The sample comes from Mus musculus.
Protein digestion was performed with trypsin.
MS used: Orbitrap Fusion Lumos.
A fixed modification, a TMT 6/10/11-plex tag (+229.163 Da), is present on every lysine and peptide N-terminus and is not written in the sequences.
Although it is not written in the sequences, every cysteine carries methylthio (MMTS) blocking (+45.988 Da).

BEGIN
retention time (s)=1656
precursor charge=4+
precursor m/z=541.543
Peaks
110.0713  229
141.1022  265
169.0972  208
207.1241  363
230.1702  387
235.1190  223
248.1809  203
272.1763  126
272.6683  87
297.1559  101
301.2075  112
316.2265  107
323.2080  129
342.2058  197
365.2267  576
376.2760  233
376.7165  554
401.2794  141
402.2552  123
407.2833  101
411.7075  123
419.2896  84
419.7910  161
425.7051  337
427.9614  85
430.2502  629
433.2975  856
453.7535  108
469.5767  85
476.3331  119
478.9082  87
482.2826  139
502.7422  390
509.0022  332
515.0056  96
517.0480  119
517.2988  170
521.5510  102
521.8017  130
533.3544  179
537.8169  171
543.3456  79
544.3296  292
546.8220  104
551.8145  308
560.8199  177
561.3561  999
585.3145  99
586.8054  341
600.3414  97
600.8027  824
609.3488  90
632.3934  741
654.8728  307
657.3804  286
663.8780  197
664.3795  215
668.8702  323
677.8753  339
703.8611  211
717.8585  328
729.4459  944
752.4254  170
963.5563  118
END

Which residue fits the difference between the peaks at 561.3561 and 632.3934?
For a gap of 71.0373, the match is alanine (A), with residue mass 71.0371.

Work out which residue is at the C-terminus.
That is lysine (K).

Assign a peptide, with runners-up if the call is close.
AEPRS[Phospho]PGPVPHPAQGK 0.99

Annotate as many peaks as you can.
m/z 376.28: y1
m/z 433.30: y2
m/z 561.36: y3
m/z 632.39: y4
m/z 729.45: y5
m/z 365.23: y5^2
m/z 963.56: y7
m/z 482.28: y7^2
m/z 657.38: y11^2
m/z 301.21: b1
m/z 430.25: b2
m/z 342.21: b4^2
m/z 425.71: b5^2
m/z 502.74: b7^2
m/z 600.80: b9^2
m/z 717.86: b11^2
m/z 478.91: b11^3
m/z 543.35: y3-H2O
m/z 544.33: y3-NH3
m/z 272.67: y3-NH3^2
m/z 752.43: b5-H3PO4
m/z 376.72: b5-H3PO4^2
m/z 453.75: b7-H3PO4^2
m/z 551.81: b9-H3PO4^2
m/z 600.34: b10-H3PO4^2
m/z 668.87: b11-H3PO4^2
m/z 402.26: a2
m/z 517.05: precursor-H3PO4^4
m/z 141.10: internal PA-CO
m/z 169.10: internal PA
m/z 207.12: internal PH-CO
m/z 235.12: internal PH
m/z 297.16: internal PAQ
m/z 585.31: internal PGPVPH
m/z 110.07: immonium H
m/z 230.17: intact tag
m/z 517.30: precursor-H3PO4^4 isotope

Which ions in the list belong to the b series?
b1, b2, b4, b5, b7, b9 and b11.

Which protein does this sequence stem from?
Calpain-3 (Capn3, Q64691), residues 15 to 30.

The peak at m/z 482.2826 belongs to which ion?
That's y7^2 at m/z 482.2826, in other words the last 7 residues (PHPAQGK), charge 2+.